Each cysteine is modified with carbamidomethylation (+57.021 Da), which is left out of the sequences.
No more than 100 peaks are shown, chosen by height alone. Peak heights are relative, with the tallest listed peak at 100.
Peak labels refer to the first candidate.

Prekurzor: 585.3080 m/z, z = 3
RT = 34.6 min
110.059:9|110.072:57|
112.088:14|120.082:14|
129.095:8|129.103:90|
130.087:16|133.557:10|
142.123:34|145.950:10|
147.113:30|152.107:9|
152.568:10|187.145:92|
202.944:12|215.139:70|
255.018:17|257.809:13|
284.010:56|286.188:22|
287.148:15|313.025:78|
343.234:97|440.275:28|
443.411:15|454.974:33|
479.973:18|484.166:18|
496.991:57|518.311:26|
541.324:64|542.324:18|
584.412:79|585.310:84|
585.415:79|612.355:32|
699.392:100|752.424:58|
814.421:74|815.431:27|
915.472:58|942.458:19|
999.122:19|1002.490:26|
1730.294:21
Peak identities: y1 (147.113), y3 (440.275), y4 (541.324), y5 (612.355), y6 (699.392), y7 (814.421), y8 (915.472), y9 (1002.490), b2 (215.139), b4 (518.311), b6 (752.424), y1-H2O (129.103), y1-NH3 (130.087), y2-NH3 (286.188), a2 (187.145), parent+++ (585.310), Imm-H (110.072), Imm-R-NH3 (112.088), Imm-F (120.082), y4 iso1 (542.324), y7 iso1 (815.431)
Rank 1: LTFRPHSTDSATHRK
Assignment confidence: secure
Monoisotopic mass: 1752.9020 Da | Intensity explained: 58% | Backbone bonds with an ion: 10 of 14 | Protein match: RNA polymerase-associated protein LEO1 (LEO1, Q8WVC0) | Protein positions: 489-503 | Precursor neutral mass: 1752.902 Da | Stretches of unproven order: L1-T2, F3-R4, P5-H6, H13-R14

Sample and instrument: This one is from Homo sapiens. Sample conditions: strain: HEK293T; material: cells; method: Q Exactive, data-dependent MS/MS. The digesting enzyme was trypsin. MS/MS fragmentation: HCD.